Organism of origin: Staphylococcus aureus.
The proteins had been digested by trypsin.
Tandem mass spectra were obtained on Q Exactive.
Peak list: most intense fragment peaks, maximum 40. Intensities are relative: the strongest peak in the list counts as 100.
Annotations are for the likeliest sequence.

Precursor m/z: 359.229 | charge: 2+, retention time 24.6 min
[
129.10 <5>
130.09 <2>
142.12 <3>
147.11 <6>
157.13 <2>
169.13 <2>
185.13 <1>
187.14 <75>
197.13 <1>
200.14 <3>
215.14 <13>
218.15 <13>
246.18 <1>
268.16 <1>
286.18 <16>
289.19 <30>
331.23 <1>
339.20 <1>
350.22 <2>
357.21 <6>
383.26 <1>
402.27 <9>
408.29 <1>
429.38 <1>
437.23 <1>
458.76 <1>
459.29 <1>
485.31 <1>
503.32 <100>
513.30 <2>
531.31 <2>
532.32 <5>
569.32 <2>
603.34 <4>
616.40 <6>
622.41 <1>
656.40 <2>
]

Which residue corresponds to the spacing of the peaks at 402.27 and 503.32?
Here the gap is 101.05, a match for threonine (T) with its residue mass of 101.05.

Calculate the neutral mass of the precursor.
Taking the proton mass 1.00728 off the m/z and then multiplying by 2 gives 716.443 Da.

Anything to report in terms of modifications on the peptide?
Negative.

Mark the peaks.
503.32 y5
187.14 a2
289.19 y3
286.18 internal TIA
215.14 b2
218.15 y2
402.27 y4
616.40 y6
357.21 internal TIAA
147.11 y1
129.10 y1-H2O
200.14 y2-H2O
157.13 internal IA-CO
130.09 y1-NH3
350.22 precursor-H2O^2
485.31 y5-H2O
197.13 b2-H2O
185.13 internal IA
268.16 internal TIA-H2O

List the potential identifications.
TITIAAK 0.99

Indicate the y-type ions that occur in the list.
y1, y2, y3, y4, y5 and y6.

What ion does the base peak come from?
The annotation at m/z 503.32 is y5, which stands for the last 5 residues (TIAAK), charge 1+.

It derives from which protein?
2-oxoglutarate dehydrogenase E1 component (odhA, P0C601), residues 224 to 230; the same sequence is also encoded elsewhere (other genes: 4).